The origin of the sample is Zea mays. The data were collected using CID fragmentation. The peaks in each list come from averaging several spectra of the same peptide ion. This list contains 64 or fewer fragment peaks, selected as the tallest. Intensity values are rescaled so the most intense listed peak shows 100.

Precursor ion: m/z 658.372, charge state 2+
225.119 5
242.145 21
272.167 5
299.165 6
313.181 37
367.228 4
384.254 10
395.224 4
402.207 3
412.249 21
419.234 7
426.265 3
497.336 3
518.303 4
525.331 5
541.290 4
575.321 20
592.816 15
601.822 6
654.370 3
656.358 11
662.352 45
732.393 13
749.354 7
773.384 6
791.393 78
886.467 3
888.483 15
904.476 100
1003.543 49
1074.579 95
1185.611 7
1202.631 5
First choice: IQAVIESGVFPR
Estimated probability: 99%
Monoisotopic mass: 1314.7296 Da
Matched intensity: 91%
Bonds covered: 10 of 11
Order not fixed by the main ion series: P11-R12
Peak labels:
y2+	272.167
y3+	419.234
y4+	518.303
y5+	575.321
y6+	662.352
y7+	791.393
y8+	904.476
y9+	1003.543
y10+	1074.579
y11+	1202.631
y11++	601.822
b2+	242.145
b3+	313.181
b4+	412.249
b5+	525.331
b6+	654.370
y3-NH3+	402.207
y7-H2O+	773.384
y8-H2O+	886.467
y11-NH3+	1185.611
y11-H2O++	592.816
b2-NH3+	225.119
b4-NH3+	395.224
a4+	384.254
a5+	497.336
internal QAV	299.165